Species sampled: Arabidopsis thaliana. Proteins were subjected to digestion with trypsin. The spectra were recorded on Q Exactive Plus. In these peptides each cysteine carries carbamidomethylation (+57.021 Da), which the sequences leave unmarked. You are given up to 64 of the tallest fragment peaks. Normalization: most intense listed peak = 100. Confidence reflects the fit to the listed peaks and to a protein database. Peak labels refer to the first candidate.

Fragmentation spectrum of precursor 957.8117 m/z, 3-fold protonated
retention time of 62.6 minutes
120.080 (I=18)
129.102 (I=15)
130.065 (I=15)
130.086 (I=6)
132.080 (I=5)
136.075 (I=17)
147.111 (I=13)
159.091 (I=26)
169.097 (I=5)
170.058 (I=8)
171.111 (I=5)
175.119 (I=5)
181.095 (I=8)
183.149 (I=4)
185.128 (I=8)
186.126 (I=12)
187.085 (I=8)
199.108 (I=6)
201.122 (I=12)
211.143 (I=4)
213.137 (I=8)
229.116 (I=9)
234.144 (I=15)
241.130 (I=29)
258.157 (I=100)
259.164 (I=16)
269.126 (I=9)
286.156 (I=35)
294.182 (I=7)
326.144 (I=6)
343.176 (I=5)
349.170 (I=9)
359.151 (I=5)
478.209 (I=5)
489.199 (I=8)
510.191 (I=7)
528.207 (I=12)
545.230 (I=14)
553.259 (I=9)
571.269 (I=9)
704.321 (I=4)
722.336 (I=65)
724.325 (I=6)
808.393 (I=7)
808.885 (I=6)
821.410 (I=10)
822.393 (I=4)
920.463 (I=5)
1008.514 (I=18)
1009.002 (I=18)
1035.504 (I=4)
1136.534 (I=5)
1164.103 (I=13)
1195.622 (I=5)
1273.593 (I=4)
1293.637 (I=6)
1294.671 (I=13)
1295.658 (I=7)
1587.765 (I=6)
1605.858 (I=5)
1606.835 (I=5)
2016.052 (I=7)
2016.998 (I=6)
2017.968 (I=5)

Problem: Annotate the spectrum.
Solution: {"y1 +K": 147.111, "y2 +S": 234.144, "y3 +D": 349.170, "y4 +E": 478.209, "y6 +PF": 722.336, "y7 +V": 821.410, "y8 +V": 920.463, "y9 +D": 1035.504, "y10 +T": 1136.534, "y11 +H": 1273.593, "y14 +LNS": 1587.765, "y18^2": 1008.514, "y21^2 +PTL": 1164.103, "y24^2 +GSD": 1293.637, "b2 +WV": 286.156, "b3 +G": 343.176, "b5 +SD": 545.230, "y1-18": 129.102, "y1-17": 130.086, "y6-18": 704.321, "a2": 258.157, "PA internal": 169.097, "PT-28 internal": 171.111, "LP-28 internal": 183.149, "PT internal": 199.108, "LP internal": 211.143, "SHT internal": 326.144, "PFED internal": 489.199, "immonium F": 120.080, "immonium W": 159.091}

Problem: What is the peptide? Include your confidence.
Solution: WVGSDPTLPAFLLNSHTDVVPFEDSK (99%)

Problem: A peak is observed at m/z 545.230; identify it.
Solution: Ion: b5. m/z: 545.230. Corresponds to the first 5 residues (WVGSD), charge 1+.

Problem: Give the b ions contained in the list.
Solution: b2, b3 and b5.